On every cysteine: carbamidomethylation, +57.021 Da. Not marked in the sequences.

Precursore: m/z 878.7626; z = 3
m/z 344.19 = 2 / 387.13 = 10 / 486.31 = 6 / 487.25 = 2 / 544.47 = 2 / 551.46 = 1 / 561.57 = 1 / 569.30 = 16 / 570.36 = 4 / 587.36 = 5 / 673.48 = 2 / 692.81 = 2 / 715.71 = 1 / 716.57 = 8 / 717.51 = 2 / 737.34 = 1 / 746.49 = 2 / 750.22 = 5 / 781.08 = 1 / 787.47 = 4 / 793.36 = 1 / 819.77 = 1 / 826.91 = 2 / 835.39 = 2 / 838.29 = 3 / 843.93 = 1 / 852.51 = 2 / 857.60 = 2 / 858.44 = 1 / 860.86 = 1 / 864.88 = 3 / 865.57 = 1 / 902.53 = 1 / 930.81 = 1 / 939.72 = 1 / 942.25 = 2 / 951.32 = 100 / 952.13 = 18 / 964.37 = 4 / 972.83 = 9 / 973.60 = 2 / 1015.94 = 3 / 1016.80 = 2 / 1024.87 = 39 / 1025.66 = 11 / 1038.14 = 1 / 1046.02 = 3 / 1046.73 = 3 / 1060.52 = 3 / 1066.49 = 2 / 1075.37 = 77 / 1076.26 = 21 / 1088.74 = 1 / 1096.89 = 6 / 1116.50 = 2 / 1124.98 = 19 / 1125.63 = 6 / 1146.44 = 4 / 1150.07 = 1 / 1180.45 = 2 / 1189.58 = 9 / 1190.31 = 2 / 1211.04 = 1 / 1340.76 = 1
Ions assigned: 387.13 (b(3)); 486.31 (b(4)); 487.25 (b(4) iso1); 569.30 (b(5)-H2O); 570.36 (b(5)-H2O iso1); 587.36 (b(5)); 750.22 (y(20)^3); 838.29 (y(15)^2); 951.32 (y(17)^2); 1024.87 (y(18)^2); 1075.37 (y(19)^2); 1124.98 (y(20)^2); 1189.58 (y(21)^2)
Top hit: (carb)-DVEVTFPEEYHAEDLAGKPAVFK
Match confidence: probable
Modified residues: carbamylation on the N-terminus; Chemical formula: C120H176N28O39; Calculated monoisotopic mass: 2633.2649 Da; Error: +0.4 ppm; Intensity explained: 64%; Backbone bonds with an ion: 6 of 22; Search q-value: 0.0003; Order not fixed by the main ion series: D1-V2, P7-E8, E9-K23

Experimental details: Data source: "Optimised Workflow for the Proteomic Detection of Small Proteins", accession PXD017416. Sample: Bacillus subtilis subsp. subtilis str. 168. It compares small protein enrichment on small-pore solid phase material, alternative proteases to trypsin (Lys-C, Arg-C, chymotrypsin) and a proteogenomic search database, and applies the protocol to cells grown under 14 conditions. Sample conditions: strain: 168 trp+; material: cells; extract: Lys-C digest; method: LTQ Orbitrap Elite, CID. The protease here was trypsin. Frag. method: CID. Fragment tolerance: 0.5 m/z.